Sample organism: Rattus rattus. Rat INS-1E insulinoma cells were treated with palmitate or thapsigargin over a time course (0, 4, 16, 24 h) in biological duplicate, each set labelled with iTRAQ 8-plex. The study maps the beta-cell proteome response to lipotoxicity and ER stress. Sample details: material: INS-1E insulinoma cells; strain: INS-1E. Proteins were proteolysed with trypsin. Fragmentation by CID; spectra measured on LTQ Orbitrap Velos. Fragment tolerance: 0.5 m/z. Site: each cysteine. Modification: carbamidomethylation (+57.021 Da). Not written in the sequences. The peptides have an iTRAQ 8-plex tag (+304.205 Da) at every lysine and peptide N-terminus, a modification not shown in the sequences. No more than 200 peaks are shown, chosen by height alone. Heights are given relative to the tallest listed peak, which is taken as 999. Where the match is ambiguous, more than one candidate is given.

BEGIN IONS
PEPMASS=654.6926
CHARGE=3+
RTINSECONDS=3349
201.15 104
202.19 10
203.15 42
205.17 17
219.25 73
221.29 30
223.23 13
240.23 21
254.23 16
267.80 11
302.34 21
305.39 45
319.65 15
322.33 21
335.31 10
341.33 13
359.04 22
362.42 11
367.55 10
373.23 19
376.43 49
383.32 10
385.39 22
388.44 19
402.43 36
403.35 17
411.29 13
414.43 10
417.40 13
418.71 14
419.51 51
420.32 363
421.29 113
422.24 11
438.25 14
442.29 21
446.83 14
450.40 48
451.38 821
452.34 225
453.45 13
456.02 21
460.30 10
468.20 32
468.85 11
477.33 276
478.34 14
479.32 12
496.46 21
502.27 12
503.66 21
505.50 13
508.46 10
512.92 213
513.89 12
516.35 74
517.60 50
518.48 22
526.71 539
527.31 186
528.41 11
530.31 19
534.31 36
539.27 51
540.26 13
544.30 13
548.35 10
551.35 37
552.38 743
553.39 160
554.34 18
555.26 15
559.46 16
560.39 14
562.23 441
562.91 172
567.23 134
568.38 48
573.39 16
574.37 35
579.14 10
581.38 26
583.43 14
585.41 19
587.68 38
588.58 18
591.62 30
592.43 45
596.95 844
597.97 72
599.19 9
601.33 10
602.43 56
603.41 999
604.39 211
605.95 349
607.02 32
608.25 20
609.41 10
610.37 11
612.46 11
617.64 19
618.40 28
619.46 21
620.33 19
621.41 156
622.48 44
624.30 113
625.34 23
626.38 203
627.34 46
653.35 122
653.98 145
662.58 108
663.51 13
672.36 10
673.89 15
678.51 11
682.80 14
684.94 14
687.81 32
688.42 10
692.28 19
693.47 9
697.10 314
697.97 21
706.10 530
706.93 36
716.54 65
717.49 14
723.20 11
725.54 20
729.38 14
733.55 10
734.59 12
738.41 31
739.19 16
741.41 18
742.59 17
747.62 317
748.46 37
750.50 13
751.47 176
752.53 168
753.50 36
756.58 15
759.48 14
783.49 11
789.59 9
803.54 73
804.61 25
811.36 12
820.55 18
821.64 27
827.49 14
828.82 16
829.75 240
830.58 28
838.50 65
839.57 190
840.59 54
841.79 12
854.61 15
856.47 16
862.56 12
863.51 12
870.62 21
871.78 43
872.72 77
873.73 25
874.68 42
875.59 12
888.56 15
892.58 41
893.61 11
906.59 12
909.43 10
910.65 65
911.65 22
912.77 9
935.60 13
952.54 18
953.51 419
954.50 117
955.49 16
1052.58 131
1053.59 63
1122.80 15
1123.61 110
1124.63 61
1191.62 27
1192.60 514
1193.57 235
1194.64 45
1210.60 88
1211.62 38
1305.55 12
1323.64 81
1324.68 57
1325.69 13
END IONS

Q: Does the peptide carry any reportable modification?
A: Yes - oxidation on M1.

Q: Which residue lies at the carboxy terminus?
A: K, lysine.

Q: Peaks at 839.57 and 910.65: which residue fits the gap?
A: A residue mass of 71.04, that of alanine (A), matches the observed gap of 71.08.

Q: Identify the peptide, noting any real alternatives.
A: M(+15.99)EGLSDVASISTK
Match confidence: 99%
Alternative assignments: none close

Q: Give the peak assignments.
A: 451.38 = y1; 552.38 = y2; 752.53 = y4; 839.57 = y5; 420.32 = y5++; 910.65 = y6; 456.02 = y6++; 562.91 = y8++; 581.38 = b2; 751.47 = b4; 838.50 = b5; 953.51 = b6; 477.33 = b6++; 1052.58 = b7; 526.71 = b7++; 1123.61 = b8; 562.23 = b8++; 1210.60 = b9; 605.95 = b9++; 1323.64 = b10; 662.58 = b10++; 706.10 = b11++; 621.41 = y3-H2O; 1192.60 = b9-H2O; 596.95 = b9-H2O++; 697.10 = b11-H2O++; 747.62 = b12-H2O++; 753.50 = y4 isotope; 840.59 = y5 isotope; 911.65 = y6 isotope; 954.50 = b6 isotope; 1053.59 = b7 isotope; 1193.57 = b9-H2O isotope; 1211.62 = b9 isotope; 1324.68 = b10 isotope

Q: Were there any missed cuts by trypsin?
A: Missed cleavages: none.

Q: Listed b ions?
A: b2, b4, b5, b6, b7, b8, b9, b10 and b11.

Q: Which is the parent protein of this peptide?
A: StAR-related lipid transfer protein 4 (Stard4, D3Z9I9, Rattus norvegicus), residues 17 to 29.

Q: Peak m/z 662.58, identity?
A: It is b10++ at m/z 662.58: the first 10 residues (MEGLSDVASI), charge 2+.